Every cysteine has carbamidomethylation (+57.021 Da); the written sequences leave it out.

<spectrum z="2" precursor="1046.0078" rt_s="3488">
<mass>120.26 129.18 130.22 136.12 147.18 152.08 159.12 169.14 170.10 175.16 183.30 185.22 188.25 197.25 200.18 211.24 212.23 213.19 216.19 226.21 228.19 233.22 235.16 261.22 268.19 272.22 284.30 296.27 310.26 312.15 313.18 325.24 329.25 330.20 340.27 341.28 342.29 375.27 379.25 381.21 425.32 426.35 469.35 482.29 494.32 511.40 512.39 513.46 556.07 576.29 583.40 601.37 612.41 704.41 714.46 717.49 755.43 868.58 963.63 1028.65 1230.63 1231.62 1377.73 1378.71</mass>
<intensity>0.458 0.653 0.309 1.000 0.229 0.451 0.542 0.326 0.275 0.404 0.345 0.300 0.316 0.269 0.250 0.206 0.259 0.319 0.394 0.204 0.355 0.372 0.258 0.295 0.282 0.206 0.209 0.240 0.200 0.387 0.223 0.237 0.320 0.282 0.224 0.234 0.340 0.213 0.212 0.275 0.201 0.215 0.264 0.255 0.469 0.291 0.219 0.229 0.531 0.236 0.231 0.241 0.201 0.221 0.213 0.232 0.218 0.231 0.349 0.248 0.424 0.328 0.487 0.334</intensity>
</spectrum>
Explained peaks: 120.26 [Imm-F]; 175.16 [y1]; 272.22 [b3]; 469.35 [b5-H2O]; 576.29 [y5]; 583.40 [b6-H2O]; 601.37 [b6]; 704.41 [y6]; 714.46 [b7]; 1230.63 [y11]; 1231.62 [y11 M+1]; 1377.73 [y12]; 1378.71 [y12 M+1]
Leading candidate: SALNTNIFGEPGWQGTGWR (confidence 90%)
Molecular formula: C94H135N27O28 | Calculated mass: 2089.9970 Da | Error: +1.9 ppm | Backbone bonds with an ion: 7 of 18 | Precursor neutral mass: 2090.001 Da | Order not shown by the fragments: S1-L3, N4-N6, G9-W13, G15-W18

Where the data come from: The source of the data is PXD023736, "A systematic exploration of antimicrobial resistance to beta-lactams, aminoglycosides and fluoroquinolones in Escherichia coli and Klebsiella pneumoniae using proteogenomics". Species sampled: Escherichia coli. Sample details: material: cell pellet; medium: Mueller-Hinton II broth; time: overnight culture. Proteolysis: trypsin. Data were collected with HCD fragmentation on Orbitrap Fusion Lumos. MS2 resolution: low (0.5 m/z tolerance).